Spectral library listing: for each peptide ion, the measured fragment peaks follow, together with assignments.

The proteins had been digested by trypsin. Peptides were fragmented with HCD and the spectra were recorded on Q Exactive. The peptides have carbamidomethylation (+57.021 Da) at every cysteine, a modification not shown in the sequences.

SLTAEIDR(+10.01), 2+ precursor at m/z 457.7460
  101.0716|125
  110.0718|162
  120.0813|835
  129.1029|238
  136.0761|999
  137.1039|125
  137.1168|376
  145.0974|101
  155.1275|138
  167.1043|105
  173.1290|610 a2
  183.1128|137 b2-H2O
  185.1281|493 y1
  185.1647|113
  187.1446|199
  197.1292|96
  199.1084|106
  199.1807|146
  201.1239|758 b2
  207.1140|139
  212.1495|137
  215.1393|192
  221.0924|185
  229.1187|96
  233.1654|236
  271.9271|102
  343.1980|101
  401.2124|221
  424.2273|96
  472.2380|163
  481.2533|231
  542.2830|120 y4
  575.3204|123
  580.3171|162
  613.3174|130 y5
  686.3720|300
  704.3636|161
  714.3682|269 y6
  715.3613|99
  801.4128|154
Confidence in the match: 0.99

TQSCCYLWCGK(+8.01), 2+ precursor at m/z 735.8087
  119.0820|999
  120.0812|247
  123.5133|116
  136.0759|169 immonium Y
  137.1168|396 y1-H2O
  155.1277|163 y1
  159.0921|117 immonium W
  173.1285|170
  185.1274|188
  195.0758|151
  201.1240|122
  212.1489|209 y2
  230.1139|859 b2
  372.1786|875 y3
  558.2584|229 y4
  671.3453|164 y5
  994.4387|171 y7
  1000.1555|142
  1154.4340|163
  1241.4854|520 y9
Confidence in the match: 0.99